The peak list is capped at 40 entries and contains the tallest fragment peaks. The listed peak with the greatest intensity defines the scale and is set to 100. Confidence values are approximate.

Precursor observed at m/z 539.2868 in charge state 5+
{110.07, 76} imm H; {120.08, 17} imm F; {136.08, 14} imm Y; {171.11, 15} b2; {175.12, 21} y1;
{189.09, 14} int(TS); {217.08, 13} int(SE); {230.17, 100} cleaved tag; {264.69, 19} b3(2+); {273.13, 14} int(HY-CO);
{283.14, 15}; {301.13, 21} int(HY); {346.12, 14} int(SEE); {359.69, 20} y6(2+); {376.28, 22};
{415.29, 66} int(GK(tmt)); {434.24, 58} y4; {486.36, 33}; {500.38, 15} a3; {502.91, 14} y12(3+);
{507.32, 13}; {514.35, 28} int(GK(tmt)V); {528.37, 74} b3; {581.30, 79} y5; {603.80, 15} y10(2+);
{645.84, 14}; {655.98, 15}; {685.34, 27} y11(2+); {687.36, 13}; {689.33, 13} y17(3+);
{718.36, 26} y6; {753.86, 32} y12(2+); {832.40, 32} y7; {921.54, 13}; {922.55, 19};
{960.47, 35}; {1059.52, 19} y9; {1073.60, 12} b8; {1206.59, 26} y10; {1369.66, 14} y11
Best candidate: IGK(tmt)VTSEELHYFVQNHFTSAR
Assignment confidence: confident, 99%
PTMs: a TMT 6/10/11-plex tag on K3 | Calculated mass: 2691.3972 Da | Mass error: +0.2 ppm | Share of listed intensity explained: 83% | Bond coverage: 13 of 20 | Species: Homo sapiens

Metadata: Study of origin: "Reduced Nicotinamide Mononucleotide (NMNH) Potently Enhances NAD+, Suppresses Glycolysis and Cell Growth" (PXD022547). Origin (species): Homo sapiens. Experimental condition: material: cultured cells. Digestion was done with trypsin. Instrument: Orbitrap Fusion Lumos, HCD.